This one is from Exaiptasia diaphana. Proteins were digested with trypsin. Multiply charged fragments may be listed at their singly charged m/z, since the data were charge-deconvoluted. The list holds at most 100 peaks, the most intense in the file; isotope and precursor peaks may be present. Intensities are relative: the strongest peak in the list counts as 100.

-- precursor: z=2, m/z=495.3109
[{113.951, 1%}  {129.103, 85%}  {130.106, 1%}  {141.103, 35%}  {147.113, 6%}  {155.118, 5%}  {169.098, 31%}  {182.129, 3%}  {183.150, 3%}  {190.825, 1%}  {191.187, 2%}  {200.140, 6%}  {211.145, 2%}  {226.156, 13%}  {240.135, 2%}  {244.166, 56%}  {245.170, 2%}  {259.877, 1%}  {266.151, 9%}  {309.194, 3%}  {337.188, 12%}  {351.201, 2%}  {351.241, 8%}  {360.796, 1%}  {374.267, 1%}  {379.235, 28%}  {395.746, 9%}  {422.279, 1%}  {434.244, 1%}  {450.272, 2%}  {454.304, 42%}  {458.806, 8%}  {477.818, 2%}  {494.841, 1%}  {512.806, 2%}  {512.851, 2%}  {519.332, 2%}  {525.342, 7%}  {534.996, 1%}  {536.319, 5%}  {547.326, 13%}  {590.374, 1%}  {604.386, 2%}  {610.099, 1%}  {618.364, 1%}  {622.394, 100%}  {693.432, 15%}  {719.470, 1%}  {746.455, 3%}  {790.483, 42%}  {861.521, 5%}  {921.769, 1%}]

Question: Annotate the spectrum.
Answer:
  147.11 y1 +K
  244.17 y2 +P
  454.30 y4 +PL
  525.34 y5 +A
  622.39 y6 +P
  693.43 y7 +A
  790.48 y8 +P
  395.75 y8^2+
  861.52 y9 +A
  200.14 b2 +KA
  536.32 b6
  746.46 b8 +PL
  129.10 y1-H2O
  226.16 y2-H2O
  182.13 b2-H2O
  351.20 b4-NH3
  141.10 int AP-CO
  169.10 int AP
  183.15 int PL-CO
  211.15 int PL
  240.14 int APA
  266.15 int PAP
  337.19 int APAP
  379.24 int PAPL
  434.24 int PAPAP
  547.33 int PAPAPL
  130.11 y1-H2O isotope
  245.17 y2 isotope

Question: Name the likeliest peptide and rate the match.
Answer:
- KAPAPAPLPK (prob. 99%)